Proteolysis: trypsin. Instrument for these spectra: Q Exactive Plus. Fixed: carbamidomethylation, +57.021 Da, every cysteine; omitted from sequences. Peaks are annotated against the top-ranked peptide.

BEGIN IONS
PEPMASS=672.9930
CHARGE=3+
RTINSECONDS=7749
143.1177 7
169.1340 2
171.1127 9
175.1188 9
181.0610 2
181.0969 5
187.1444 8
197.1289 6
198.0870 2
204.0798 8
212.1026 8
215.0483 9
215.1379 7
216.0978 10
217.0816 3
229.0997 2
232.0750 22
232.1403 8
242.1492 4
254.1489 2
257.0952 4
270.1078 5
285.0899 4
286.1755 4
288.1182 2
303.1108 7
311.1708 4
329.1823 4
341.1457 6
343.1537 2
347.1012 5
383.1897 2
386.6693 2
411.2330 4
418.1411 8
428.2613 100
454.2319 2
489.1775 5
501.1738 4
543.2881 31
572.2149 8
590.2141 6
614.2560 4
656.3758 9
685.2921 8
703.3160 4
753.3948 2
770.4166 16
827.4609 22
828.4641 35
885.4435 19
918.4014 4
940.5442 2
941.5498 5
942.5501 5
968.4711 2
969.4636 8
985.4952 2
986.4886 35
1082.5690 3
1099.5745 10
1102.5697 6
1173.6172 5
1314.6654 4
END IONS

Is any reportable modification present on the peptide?
Yes. Reportable: deamidation on N12.

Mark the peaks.
- y1 +R, 175.1188
- y2 +G, 232.1403
- y4 +PV, 428.2613
- y5 +D, 543.2881
- y6 +I, 656.3758
- y7 +N, 770.4166
- y8 +N[Deamidated], 885.4435
- y9 +T, 986.4886
- y10 +I, 1099.5745
- y12 +SQ, 1314.6654
- b2 +AC, 232.0750
- b3 +A, 303.1108
- b4 +D, 418.1411
- b5 +A, 489.1775
- b9, 918.4014
- y4-17, 411.2330
- y7-17, 753.3948
- y9-18, 968.4711
- y9-17, 969.4636
- b6-18, 572.2149
- b7-18, 685.2921
- a2, 204.0798
- internal PV-28, 169.1340
- internal TL-28, 187.1444
- internal PV, 197.1289
- internal SQ-18, 198.0870
- internal TL, 215.1379
- internal SQ, 216.0978
- internal TN[Deamidated], 217.0816
- internal QI, 242.1492
- internal PVG, 254.1489
- internal DAT-18, 270.1078
- internal ATL, 286.1755
- internal DAT, 288.1182
- internal LSQ-18, 311.1708
- internal LSQ, 329.1823
- internal CAD, 347.1012

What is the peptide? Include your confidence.
ACADATLSQITN[Deamidated]NIDPVGR
Match probability: 98%

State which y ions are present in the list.
y1, y2, y4, y5, y6, y7, y8, y9, y10 and y12.

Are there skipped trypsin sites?
Missed sites: 0.

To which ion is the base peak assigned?
Peak at m/z 428.2613, assigned y4: the last 4 residues (PVGR), charge 1+.

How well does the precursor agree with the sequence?
By calculation the m/z is 672.9933, which means an error of -0.5 ppm.